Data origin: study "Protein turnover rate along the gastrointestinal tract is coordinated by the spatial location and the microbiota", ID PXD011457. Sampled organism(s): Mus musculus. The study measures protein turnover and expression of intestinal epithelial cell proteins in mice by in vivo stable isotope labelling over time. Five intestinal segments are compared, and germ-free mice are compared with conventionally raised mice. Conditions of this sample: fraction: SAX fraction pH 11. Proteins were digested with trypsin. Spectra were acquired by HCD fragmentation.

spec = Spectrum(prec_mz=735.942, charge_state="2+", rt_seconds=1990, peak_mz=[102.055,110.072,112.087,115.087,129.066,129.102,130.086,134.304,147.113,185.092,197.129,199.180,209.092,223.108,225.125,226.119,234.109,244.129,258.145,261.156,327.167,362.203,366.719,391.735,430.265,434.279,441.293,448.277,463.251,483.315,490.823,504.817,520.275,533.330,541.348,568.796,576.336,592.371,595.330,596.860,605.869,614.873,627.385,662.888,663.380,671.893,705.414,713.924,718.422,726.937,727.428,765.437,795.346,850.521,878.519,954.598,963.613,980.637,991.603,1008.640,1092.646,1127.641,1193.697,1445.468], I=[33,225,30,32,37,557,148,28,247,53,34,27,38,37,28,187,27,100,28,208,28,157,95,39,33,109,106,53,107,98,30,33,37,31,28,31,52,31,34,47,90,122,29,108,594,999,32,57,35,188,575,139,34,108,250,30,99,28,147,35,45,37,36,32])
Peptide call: VARREIGILTTNK
Match probability: 99%
Molecular formula: C63H115N21O19
Theoretical neutral mass: 1469.8678 Da
Explained intensity: 51%
Observed mass: 1469.869 Da
Labelled peaks: precursor-NH3 2+ 727.43, y1-H2O 129.10, b8-NH3 878.52, y1 147.11, y2 261.16, precursor-H2O 2+ 726.94, y3 362.20, y1-NH3 130.09, b9-NH3 991.60, b7-NH3 765.44, b12 2+ 662.89, y4 463.25, y2-NH3 244.13, b4 483.32, b11 2+ 605.87, b8 2+ 448.28, y5 576.34, b11-H2O 2+ 596.86, b10-NH3 1092.65, b7 2+ 391.74, y10-NH3 1127.64, b11-NH3 1193.70, b9 1008.64, b5-NH3 595.33, y8 2+ 430.27, b9 2+ 504.82, E immonium 102.06, R-NH3 immonium 112.09, a9 980.64